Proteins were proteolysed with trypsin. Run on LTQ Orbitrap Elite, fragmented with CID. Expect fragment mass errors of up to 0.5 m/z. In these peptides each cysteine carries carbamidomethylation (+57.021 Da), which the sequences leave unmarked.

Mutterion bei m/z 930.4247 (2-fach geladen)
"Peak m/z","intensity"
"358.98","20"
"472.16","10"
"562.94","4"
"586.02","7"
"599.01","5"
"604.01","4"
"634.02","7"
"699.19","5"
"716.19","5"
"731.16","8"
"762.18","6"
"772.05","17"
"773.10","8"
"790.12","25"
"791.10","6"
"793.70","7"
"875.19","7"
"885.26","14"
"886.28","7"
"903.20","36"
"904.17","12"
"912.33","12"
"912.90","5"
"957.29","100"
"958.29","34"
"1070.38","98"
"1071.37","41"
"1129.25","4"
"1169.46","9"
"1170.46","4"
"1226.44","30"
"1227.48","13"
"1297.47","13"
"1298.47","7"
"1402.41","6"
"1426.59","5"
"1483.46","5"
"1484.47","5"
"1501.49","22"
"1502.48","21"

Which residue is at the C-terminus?
K, that is, lysine.

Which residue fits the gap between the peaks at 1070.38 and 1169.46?
Gap: 99.08 | Match: valine (V) | Residue mass: 99.07

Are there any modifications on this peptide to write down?
No, none to report.

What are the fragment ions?
y3 +PDK 358.98
y7 731.16
y9 +PE 957.29
y10 +L 1070.38
y11 +V 1169.46
y12 +G 1226.44
y13 +A 1297.47
y14 +E 1426.59
y15(2+) +C 793.70
b4 562.94
b5 +A 634.02
b7 +GV 790.12
b8 +L 903.20
b10 +PE 1129.25
b13 +GSE 1402.41
b14 +V 1501.49
b7-H2O 772.05
b8-H2O 885.26
b14-H2O 1483.46
b14-NH3 1484.47
a7 762.18
a8 875.19
b7 13C 791.10
b8-H2O 13C 886.28
b8 13C 904.17
y9 13C 958.29
y10 13C 1071.37
y11 13C 1170.46
y12 13C 1227.48
y13 13C 1298.47
b14 13C 1502.48

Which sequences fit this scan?
WSCEAGVLPEGSEVPDK [0.99]

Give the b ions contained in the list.
b4, b5, b7, b8, b10, b13 and b14.

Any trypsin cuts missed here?
Missed cleavages: none.